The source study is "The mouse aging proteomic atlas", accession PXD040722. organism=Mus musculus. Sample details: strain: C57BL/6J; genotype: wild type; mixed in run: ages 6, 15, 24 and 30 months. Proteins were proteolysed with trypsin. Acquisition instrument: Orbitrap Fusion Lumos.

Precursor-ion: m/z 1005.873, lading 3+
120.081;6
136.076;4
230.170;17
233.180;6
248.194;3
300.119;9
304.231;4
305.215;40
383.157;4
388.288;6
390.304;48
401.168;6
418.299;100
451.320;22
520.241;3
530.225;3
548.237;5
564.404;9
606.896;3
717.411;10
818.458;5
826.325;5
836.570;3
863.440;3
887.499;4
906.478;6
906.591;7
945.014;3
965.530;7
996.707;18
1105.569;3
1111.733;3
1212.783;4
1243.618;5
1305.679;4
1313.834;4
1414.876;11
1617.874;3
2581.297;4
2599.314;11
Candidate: (+304.21)-IPSDTFYDNEDTTTDK(+304.21)LK(+304.21) (firm, 99%)
Modifications: a TMTpro tag on the N-terminus, a TMTpro tag on K16 and a TMTpro tag on K18 | Elemental formula: C115[13C]21H214N24[15N]6O45 | Theoretical neutral mass: 3014.5906 Da | Bond coverage: 12 of 17 | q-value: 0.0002 | Stretches of unproven order: P2-D4, Y7-D8, N9-D11
Fragment assignments:
120.081;6 immonium F
136.076;4 immonium Y
230.170;17 ?
233.180;6 ?
248.194;3 ?
300.119;9 internal PSD
304.231;4 ?
305.215;40 whole tag
383.157;4 ?
388.288;6 ?
390.304;48 a1
401.168;6 internal PSDT
418.299;100 b1
451.320;22 y1
520.241;3 ?
530.225;3 ?
548.237;5 internal PSDTF
564.404;9 y2
606.896;3 y5^2
717.411;10 b4
818.458;5 b5
826.325;5 ?
836.570;3 ?
863.440;3 ?
887.499;4 ?
906.478;6 ?
906.591;7 ?
945.014;3 ?
965.530;7 b6
996.707;18 y3
1105.569;3 ?
1111.733;3 y4
1212.783;4 y5
1243.618;5 b8
1305.679;4 ?
1313.834;4 y6
1414.876;11 y7
1617.874;3 ?
2581.297;4 y17-NH3
2599.314;11 ?